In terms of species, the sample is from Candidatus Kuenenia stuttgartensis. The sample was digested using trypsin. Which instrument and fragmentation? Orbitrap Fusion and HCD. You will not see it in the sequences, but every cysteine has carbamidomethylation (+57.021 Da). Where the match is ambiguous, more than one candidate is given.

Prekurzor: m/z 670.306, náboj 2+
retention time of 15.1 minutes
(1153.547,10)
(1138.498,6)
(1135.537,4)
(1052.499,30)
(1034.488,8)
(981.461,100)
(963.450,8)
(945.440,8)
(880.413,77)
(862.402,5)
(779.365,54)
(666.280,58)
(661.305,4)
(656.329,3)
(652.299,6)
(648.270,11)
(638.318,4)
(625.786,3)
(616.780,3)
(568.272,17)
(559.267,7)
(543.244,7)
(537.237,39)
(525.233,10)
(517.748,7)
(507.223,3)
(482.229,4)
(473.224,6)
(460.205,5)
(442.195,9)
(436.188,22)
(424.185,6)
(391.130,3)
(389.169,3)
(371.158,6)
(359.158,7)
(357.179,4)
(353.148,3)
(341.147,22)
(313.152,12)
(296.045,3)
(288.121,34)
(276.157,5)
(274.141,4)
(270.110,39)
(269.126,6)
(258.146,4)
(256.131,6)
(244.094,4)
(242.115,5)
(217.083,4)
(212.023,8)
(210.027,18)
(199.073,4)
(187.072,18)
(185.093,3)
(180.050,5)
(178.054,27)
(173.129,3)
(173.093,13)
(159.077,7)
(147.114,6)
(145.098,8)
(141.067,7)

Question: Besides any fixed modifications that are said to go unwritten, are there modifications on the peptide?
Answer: No, none to report.

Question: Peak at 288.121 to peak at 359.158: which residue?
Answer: The residue matching the gap of 71.037 is alanine (A), residue mass 71.037.

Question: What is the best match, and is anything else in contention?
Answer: ADTATTIETCEK
Certainty: near certain

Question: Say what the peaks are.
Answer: {"145.098": "internal TA-CO", "147.114": "y1", "159.077": "a2", "173.093": "internal TA", "187.072": "b2", "199.073": "internal DT-H2O", "217.083": "internal DT", "256.131": "internal TAT-H2O", "258.146": "y2-H2O", "270.110": "b3-H2O", "274.141": "internal TAT", "276.157": "y2", "288.121": "b3", "341.147": "b4-H2O", "359.158": "b4", "389.169": "internal DTAT", "391.130": "internal ETC", "436.188": "y3", "442.195": "b5-H2O", "460.205": "b5", "482.229": "y8-H2O++", "517.748": "y9-H2O++", "537.237": "y4", "543.244": "b6-H2O", "568.272": "y10-H2O++", "625.786": "y11-H2O++", "648.270": "y5-H2O", "656.329": "b7-H2O", "661.305": "parent-H2O++", "666.280": "y5", "779.365": "y6", "862.402": "y7-H2O", "880.413": "y7", "963.450": "y8-H2O", "981.461": "y8", "1034.488": "y9-H2O", "1052.499": "y9", "1135.537": "y10-H2O", "1153.547": "y10"}

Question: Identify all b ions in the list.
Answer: b2, b3, b4 and b5.

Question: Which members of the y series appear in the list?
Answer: y1, y2, y3, y4, y5, y6, y7, y8, y9 and y10.

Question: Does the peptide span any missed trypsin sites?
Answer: None.

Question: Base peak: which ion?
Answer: m/z 981.461: y8, the last 8 residues (TTIETCEK), charge 1+.